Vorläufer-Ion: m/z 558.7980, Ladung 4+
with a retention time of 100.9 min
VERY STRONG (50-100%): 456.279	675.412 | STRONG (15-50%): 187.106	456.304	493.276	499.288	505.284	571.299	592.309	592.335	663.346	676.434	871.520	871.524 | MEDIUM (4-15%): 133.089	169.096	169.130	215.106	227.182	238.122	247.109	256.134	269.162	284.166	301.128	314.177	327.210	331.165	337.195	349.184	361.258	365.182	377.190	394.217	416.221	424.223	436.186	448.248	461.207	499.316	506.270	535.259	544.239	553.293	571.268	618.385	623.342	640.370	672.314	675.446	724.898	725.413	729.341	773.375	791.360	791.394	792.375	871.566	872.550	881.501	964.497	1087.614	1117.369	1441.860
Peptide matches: {"DVVM(+15.99)TQTPASVSEPVGGTVTIK": 0.90}
PTMs: oxidation on M4 | Formula: C95H162N24O35S | Monoisotopic mass: 2231.1355 Da | Matched intensity: 28% | Bonds covered: 8 of 21 | Stretches of unproven order: D1-V2, T5-T7, P8-V11, S12-E13, P14-V15, G17-K22
Peak labels:
- a2, 187.106
- b2, 215.106
- internal-PAS-18, 238.122
- internal-PAS, 256.134
- b3, 314.177
- internal-TQT, 331.165
- b4, 461.207
- b5-18, 544.239
- y6, 618.385
- b6-18, 672.314
- y7, 675.412
- b7, 791.360
- y9, 871.524
- y11, 1087.614

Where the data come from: Origin (species): Mus musculus. Recorded for this sample: strain: K562; material: cells; extract: CBP pull-down. The digestion used trypsin. What were the spectra measured on? TripleTOF 5600.